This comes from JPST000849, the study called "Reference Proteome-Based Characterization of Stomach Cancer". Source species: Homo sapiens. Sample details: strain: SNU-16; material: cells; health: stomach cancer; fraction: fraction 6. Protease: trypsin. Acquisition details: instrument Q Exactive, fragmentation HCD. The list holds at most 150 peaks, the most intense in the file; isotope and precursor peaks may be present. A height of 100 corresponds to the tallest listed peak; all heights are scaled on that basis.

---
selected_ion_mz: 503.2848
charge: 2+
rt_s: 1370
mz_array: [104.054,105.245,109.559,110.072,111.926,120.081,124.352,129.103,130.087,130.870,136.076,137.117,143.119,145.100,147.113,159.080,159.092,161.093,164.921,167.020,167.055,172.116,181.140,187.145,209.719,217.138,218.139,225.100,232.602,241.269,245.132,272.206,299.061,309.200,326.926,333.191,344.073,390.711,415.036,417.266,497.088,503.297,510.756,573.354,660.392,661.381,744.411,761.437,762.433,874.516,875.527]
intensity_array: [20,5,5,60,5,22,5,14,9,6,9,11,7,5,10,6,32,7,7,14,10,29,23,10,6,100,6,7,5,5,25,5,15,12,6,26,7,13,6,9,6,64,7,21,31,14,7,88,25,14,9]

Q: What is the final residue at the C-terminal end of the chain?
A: R = arginine.

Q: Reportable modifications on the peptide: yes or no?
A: Yep: a heavy SILAC label on R9.

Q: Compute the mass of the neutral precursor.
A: Evaluating 2 × (m/z − 1.00728) gives 1004.555 Da.

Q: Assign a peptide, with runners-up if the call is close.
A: MLTSGVVHR[+6.0201] - 99%

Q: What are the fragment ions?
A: 104.054: imm. M, 110.072: imm. H, 181.140: y1, 217.138: a2, 218.139: a2 iso1, 245.132: b2, 417.266: y3, 573.354: y5, 660.392: y6, 744.411: y7-NH3, 761.437: y7, 874.516: y8, 875.527: y8 iso1